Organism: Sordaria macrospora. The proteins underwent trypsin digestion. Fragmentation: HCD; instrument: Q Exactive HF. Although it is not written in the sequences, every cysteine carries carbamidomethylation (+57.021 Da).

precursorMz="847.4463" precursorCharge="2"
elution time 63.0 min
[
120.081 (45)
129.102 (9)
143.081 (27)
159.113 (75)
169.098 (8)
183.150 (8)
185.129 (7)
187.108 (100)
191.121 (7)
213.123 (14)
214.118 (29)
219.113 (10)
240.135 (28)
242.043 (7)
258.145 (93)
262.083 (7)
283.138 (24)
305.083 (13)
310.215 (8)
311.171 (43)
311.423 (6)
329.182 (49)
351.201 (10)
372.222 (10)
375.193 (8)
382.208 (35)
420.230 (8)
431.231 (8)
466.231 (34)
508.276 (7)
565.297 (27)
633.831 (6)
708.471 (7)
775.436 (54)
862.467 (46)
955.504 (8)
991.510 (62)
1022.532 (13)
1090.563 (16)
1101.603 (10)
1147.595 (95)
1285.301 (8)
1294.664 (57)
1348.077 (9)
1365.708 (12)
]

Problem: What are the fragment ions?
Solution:
351.20 y3 +GFK
466.23 y4 +S(fo)
565.30 y5 +V
775.44 y7 +PI
862.47 y8 +S
991.51 y9 +E
1147.60 y11 +GV
1294.66 y12 +F
1365.71 y13 +A
187.11 b2 +SV
258.15 b3 +A
329.18 b4 +A
129.10 y1-H2O
169.10 b2-H2O
240.14 b3-H2O
311.17 b4-H2O
382.21 b5-H2O
159.11 a2
143.08 int. AA
214.12 int. AAA
219.11 int. AF
310.22 int. PIV
120.08 imm F

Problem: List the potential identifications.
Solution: SVAAAFGVESPIVS(fo)GFK - fairly confident, 90%

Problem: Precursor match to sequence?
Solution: Expected m/z 847.4434; deviation +3.4 ppm.